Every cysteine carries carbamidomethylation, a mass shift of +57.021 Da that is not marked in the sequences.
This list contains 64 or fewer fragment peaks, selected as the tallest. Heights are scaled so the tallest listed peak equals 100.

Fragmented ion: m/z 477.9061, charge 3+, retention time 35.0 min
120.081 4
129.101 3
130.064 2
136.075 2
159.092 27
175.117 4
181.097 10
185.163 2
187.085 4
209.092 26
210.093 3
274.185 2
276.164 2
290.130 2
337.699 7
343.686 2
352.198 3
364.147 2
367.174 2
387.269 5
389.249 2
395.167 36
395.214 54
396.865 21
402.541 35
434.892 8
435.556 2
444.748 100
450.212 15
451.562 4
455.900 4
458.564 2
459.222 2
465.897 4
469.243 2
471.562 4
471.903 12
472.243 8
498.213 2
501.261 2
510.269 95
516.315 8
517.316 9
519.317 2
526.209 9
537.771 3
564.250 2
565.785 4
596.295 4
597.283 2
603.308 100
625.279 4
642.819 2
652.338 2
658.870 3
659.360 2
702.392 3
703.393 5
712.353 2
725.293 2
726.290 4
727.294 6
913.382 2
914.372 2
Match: EPWMVDRELTR
Confidence: very strong
Modified residues: none; Theoretical neutral mass: 1430.6976 Da; Precursor mass error: -0.8 ppm; Explained intensity: 75%; Observed mass: 1430.696 Da
Peak labels: y7^2 = 444.748; y9^2 = 603.308; y8^2 = 510.269; y6^2 = 395.214; b3-H2O = 395.167; y9^3 = 402.541; W immonium = 159.092; b2-H2O = 209.092; p-H2O^3 = 471.903; b4-H2O = 526.209; y10^3 = 434.892; y5^2 = 337.699; b5-H2O = 625.279; y1 = 175.117; b2-H2O M+1 = 210.093; y2 = 276.164; y3 = 389.249; y10-H2O^2 = 642.819; y4-NH3 = 501.261

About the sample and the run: Sample details: run type: standard. Frag. method: HCD. Origin: chemical peptide synthesis.